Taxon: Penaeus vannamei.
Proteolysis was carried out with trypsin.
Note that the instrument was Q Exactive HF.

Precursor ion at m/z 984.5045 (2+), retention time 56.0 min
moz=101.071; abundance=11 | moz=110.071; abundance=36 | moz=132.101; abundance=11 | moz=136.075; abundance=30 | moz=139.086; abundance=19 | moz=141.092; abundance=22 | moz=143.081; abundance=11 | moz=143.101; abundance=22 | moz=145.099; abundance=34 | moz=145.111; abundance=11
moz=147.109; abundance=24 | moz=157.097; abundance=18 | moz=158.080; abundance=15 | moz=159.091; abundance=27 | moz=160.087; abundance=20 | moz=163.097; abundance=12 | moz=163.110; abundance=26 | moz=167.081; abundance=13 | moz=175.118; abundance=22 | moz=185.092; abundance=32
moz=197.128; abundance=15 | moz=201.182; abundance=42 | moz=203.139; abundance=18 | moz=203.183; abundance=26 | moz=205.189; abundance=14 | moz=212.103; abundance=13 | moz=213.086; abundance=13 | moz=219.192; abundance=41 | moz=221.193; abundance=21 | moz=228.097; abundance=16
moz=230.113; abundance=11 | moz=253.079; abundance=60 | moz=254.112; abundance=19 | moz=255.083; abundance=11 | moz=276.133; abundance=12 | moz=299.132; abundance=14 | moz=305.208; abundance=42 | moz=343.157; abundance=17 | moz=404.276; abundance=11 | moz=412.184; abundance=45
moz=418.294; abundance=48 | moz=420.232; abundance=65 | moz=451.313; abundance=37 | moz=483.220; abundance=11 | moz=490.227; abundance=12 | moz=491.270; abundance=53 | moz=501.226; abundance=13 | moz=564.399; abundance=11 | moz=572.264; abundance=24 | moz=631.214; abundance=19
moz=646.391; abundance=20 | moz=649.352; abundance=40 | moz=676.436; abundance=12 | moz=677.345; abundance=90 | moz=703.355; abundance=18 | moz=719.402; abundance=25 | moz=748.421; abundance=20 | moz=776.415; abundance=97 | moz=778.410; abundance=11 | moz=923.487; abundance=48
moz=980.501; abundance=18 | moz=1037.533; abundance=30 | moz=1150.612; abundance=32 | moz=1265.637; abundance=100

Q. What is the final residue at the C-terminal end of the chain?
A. Residue: leucine or isoleucine (L/I).

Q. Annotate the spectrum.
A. 132.101 y1 | 203.139 y2 | 703.355 y8 | 420.232 b1 | 491.270 b2 | 677.345 b3 | 776.415 b4 | 923.487 b5 | 980.501 b6 | 1037.533 b7 | 1150.612 b8 | 1265.637 b9 | 649.352 a3 | 748.421 a4 | 212.103 internal GTA-H2O | 230.113 internal GTA | 343.157 internal GGLD | 501.226 internal PSSGTA | 159.091 imm. W | 305.208 intact tag

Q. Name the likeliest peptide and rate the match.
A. (itraq8)-DAWVFGGLDPSSGTAAL - 0.99

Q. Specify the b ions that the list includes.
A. b1, b2, b3, b4, b5, b6, b7, b8 and b9.

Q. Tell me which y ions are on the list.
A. y1, y2 and y8.

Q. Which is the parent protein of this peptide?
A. glutamate carboxypeptidase II (C7M84_003149, A0A423TNU3), residues 383 to 399.

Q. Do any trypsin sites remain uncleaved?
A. Count: 0.